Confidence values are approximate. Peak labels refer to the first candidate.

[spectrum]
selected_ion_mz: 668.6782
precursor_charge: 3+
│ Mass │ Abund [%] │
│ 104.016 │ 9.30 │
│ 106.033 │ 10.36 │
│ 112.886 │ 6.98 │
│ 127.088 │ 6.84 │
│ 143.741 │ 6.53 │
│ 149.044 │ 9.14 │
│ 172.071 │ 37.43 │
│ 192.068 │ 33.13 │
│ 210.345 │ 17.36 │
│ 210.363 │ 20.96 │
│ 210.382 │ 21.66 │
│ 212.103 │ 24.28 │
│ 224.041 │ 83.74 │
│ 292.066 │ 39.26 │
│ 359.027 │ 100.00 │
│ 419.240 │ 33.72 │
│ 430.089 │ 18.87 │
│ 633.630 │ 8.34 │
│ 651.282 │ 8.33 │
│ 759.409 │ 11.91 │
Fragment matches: 419.240 (y3 +PFR), 759.409 (y6 +PKD), 172.071 (b2 +NG)
ID: NGISPNVSFSELPKDPFR, about even, 60%
Precursor neutral mass: 2003.013 Da

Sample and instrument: The sample analysed here came from Bacillus subtilis subsp. subtilis str. 168. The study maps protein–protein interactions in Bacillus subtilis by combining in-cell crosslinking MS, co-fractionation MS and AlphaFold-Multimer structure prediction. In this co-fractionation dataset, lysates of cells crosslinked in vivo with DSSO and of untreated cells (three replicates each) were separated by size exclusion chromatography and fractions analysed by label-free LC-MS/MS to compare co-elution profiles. The sample: strain: 168. The peptides come from proteins digested with trypsin. MS instrument: Q Exactive.